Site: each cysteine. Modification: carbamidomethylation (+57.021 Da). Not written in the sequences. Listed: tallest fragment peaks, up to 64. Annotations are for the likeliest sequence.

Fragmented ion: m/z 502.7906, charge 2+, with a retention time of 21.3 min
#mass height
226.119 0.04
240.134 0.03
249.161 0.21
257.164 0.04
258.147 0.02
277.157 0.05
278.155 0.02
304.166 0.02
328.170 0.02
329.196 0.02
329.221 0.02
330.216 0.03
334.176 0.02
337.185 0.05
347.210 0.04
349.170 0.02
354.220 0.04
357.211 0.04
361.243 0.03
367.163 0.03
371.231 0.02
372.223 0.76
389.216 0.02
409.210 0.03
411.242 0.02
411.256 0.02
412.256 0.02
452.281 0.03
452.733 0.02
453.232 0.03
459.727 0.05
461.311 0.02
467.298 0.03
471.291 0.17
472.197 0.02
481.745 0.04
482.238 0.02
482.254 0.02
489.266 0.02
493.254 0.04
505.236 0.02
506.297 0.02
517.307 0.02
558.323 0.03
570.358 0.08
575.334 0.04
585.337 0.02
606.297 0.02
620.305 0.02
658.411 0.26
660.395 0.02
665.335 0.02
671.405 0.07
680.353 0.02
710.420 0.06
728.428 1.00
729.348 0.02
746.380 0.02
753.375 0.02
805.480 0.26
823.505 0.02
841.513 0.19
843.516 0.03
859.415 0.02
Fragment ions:
m/z 372.22: y3 +PQK
m/z 471.29: y4 +V
m/z 570.36: y5 +V
m/z 671.41: y6 +T
m/z 728.43: y7 +G
m/z 841.51: y8 +L
m/z 277.16: b2 +YL
m/z 334.18: b3 +G
m/z 258.15: y2-17
m/z 710.42: y7-18
m/z 823.51: y8-18
m/z 412.26: y8-18^2
m/z 249.16: a2
m/z 226.12: int. PQ
m/z 357.21: int. GTVV
m/z 371.23: int. LGTV
Candidate: YLGTVVPQK
How sure: likely
Other possibilities: YIGTVVPQK - unlikely
Precursor neutral mass: 1003.567 Da

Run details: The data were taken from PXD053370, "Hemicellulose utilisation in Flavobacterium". In terms of species, the sample is from Flavobacterium sp. F52. Sample conditions: material: whole cells; medium: minimal A medium with glucose. Proteolytic enzyme: trypsin. The mass spectrometer was Orbitrap Fusion.